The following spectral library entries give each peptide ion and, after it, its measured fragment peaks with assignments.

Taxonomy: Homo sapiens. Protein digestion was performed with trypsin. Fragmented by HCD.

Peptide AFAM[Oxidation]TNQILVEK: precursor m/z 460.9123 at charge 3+
	101.072, 75 <Imm-Q>
	120.082, 999 <Imm-F>
	129.103, 325 <y1-H2O>
	130.087, 186 <y1-NH3>
	136.077, 235
	138.056, 133
	147.114, 367 <y1>
	157.135, 93
	173.130, 82
	177.617, 66
	183.150, 133
	185.166, 135 <int(LV-CO)>
	191.119, 388 <a2>
	193.098, 331
	201.125, 80
	213.161, 78 <int(LV)>
	219.081, 77 <int(AM[Oxidation])>
	219.114, 167 <b2>
	221.093, 122
	223.109, 139
	227.152, 98
	240.136, 81
	258.146, 271 <y2-H2O>
	276.157, 245 <y2>
	290.150, 81 <b3>
	300.686, 77
	375.226, 181 <y3>
	416.294, 67
	453.296, 109
	481.291, 171
	488.311, 319 <y4>
	491.250, 100
	515.358, 64
	586.397, 143
	601.396, 99 <y5>
	604.334, 106
	628.360, 119
	699.480, 108
	713.426, 66
	751.402, 87
Confidence in the match: high

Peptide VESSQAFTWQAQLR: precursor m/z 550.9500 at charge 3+
	101.072, 313 <Imm-Q>
	102.056, 140 <Imm-E>
	110.072, 90
	120.081, 999 <Imm-F>
	129.066, 111
	129.102, 194
	130.065, 210
	130.086, 86
	132.081, 142
	136.076, 260
	147.113, 122
	155.082, 102
	159.092, 927 <Imm-W>
	170.061, 159
	175.120, 409 <y1>
	187.087, 117
	200.103, 157 <int(QA)>
	201.124, 450 <a2>
	216.099, 127 <int(SQ)>
	229.119, 285 <b2>
	260.140, 114 <int(TW-CO)>
	271.176, 95 <y2-NH3>
	272.174, 98
	288.135, 118 <int(TW)>
	288.203, 151 <y2>
	303.131, 115 <int(SSQ)>
	311.135, 94
	374.169, 100 <int(SSQA)>
	416.262, 165 <y3>
	480.942, 98
	485.199, 91
	487.300, 778 <y4>
	532.324, 111
	533.337, 83
	598.336, 283 <y5-NH3>
	615.358, 779 <y5>
	801.437, 504 <y6>
	902.487, 375 <y7>
	1031.544, 103 <y8-H2O>
	1049.555, 98 <y8>
Confidence in the match: fairly high

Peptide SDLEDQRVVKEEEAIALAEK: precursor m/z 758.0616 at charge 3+
	101.071, 226 <Imm-Q>
	102.055, 189 <Imm-E>
	110.071, 308
	120.081, 228
	129.102, 999 <y1-H2O>
	130.086, 198 <y1-NH3>
	136.075, 394
	147.112, 485 <y1>
	175.072, 140 <a2>
	175.118, 235
	201.124, 139
	203.066, 320 <b2>
	226.118, 125
	235.143, 173
	258.145, 140 <y2-H2O>
	263.138, 223
	276.159, 163 <y2>
	299.061, 269
	316.150, 185 <b3>
	347.191, 240 <y3>
	359.029, 130
	460.277, 179 <y4>
	531.313, 227 <y5>
	615.827, 150 <y11(2+)>
	644.399, 120 <y6>
	650.332, 156 <b11(2+)>
	690.703, 172 <y18(3+)>
	691.039, 243 <y18(3+)+i>
	715.446, 177
	856.981, 151 <y15(2+)>
	857.475, 174 <y15(2+)+i>
	909.515, 650
	914.496, 152 <y16(2+)>
	943.449, 119 <b8>
	973.522, 215 <y9>
	979.013, 207 <y17(2+)>
	1035.550, 144 <y18(2+)>
	1042.516, 491 <b9>
	1064.477, 175
	1102.560, 228 <y10>
Confidence in the match: high

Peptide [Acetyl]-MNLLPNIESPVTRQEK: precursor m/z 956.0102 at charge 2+
	120.082, 20
	129.103, 73 <y1-H2O>
	146.065, 44 <a1>
	147.114, 48 <y1>
	174.059, 249 <b1>
	200.140, 72 <int(NL-CO)>
	204.135, 73
	212.105, 117 <int(PN)>
	227.128, 33
	228.135, 71 <int(NL)>
	288.103, 999 <b2>
	290.101, 39
	297.194, 20
	325.190, 51 <int(LPN)>
	341.221, 35 <int(NLL)>
	356.167, 21
	373.192, 335 <a3>
	400.261, 30
	401.187, 945 <b3>
	403.185, 78
	454.232, 50 <int(PNIE)>
	501.302, 84
	514.274, 121 <b4>
	690.864, 65 <y12-NH3(2+)>
	699.377, 375 <y12(2+)>
	699.878, 474 <y12(2+)+i>
	755.916, 52 <y13(2+)>
	857.490, 85 <y7>
	925.942, 48
	934.943, 41
	935.445, 85
	944.523, 90 <y8>
	947.997, 40
	1073.565, 87 <y9>
	1269.657, 43
	1380.725, 43 <y12-NH3>
	1381.719, 52 <y12-NH3+i>
	1397.746, 516 <y12>
	1398.750, 581 <y12+i>
	1511.802, 37
Confidence in the match: high